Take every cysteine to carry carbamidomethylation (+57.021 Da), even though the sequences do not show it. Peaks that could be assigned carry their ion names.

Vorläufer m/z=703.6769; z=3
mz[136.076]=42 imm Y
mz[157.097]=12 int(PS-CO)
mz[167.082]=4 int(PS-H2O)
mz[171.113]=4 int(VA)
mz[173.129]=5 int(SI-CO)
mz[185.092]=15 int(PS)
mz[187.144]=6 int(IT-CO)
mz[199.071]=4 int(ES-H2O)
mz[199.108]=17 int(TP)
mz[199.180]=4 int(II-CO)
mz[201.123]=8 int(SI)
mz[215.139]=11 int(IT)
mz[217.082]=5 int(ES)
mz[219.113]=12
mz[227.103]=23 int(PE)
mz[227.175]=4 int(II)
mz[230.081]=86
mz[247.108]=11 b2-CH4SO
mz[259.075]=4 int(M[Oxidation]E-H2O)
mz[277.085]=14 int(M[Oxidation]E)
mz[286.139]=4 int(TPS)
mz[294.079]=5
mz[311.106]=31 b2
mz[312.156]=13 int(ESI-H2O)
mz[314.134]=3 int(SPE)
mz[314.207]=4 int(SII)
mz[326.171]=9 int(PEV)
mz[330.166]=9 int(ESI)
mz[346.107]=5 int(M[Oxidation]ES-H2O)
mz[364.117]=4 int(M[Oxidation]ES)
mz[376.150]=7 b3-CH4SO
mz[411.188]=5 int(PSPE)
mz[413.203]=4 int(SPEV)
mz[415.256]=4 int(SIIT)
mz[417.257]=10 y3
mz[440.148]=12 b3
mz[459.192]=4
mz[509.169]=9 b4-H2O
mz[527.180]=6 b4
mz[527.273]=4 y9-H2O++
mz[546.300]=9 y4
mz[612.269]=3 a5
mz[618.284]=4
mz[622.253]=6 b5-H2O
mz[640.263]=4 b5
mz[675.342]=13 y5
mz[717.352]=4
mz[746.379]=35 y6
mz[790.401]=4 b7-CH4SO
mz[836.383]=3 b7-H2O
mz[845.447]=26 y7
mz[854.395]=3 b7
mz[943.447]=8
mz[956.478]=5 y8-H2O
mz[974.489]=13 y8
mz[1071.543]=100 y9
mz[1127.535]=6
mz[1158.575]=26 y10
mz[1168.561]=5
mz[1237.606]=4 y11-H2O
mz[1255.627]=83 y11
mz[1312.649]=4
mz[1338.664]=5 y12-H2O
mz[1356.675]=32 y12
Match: YM[Oxidation]ESIITPSPEVAEENRK [very high, 99%]
Calculated monoisotopic mass: 2108.0096 Da; Error: -0.3 ppm; Backbone bonds with an ion: 14 of 17; Stretches of unproven order: Y1-M2, N16-K18

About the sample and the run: Species in the dataset: Spodoptera frugiperda and Trichoplusia ni. Conditions of this sample: strain: Sf21; material: cells; extract: tryptic peptides, high pH reversed-phase prefractionated; method: MaxQuant Andromeda peak list, HCD FTMS. For digestion, trypsin was used. Fragment m/z values are singly charged equivalents where a charge could be assigned, and as recorded otherwise.